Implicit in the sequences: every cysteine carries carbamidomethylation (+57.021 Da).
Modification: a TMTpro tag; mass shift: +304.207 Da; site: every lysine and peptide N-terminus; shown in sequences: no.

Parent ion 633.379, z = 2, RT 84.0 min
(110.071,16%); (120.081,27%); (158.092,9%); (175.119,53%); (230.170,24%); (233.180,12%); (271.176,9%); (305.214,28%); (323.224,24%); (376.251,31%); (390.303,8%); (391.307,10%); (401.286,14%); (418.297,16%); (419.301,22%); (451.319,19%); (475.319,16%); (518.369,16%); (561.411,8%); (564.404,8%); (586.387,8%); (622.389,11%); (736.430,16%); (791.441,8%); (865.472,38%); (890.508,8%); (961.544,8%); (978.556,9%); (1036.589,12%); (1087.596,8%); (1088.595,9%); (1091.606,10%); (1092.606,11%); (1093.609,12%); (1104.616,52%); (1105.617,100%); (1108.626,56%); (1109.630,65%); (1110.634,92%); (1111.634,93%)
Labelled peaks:
y1 +R 175.119
y3 +IL 401.286
y6 +FNE 791.441
y7 +V 890.508
b1 +A 376.251
b2 +V 475.319
b3 +F 622.389
b4 +N 736.430
b5 +E 865.472
b6 +I 978.556
y1-NH3 158.092
y2-NH3 271.176
imm(F) 120.081
intact tag 305.214
Peptide matches:
1. AVFNEILR (prob. 0.99)
Modifications: only the fixed ones | Formula: C52[13C]7H97N13[15N]2O15 | Calculated mass: 1264.7464 Da | Share of listed intensity explained: 28% | Cleavages seen: 7 of 7 | Protein: HCLS1-binding protein 3 (HS1BP3, Q53T59) | Position in protein: 110-117 | Organism: Homo sapiens | Observed mass: 1264.743 Da

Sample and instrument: Species of origin: Homo sapiens. Digestion of the proteins employed trypsin. Acquisition details: instrument Orbitrap Exploris 480, fragmentation HCD.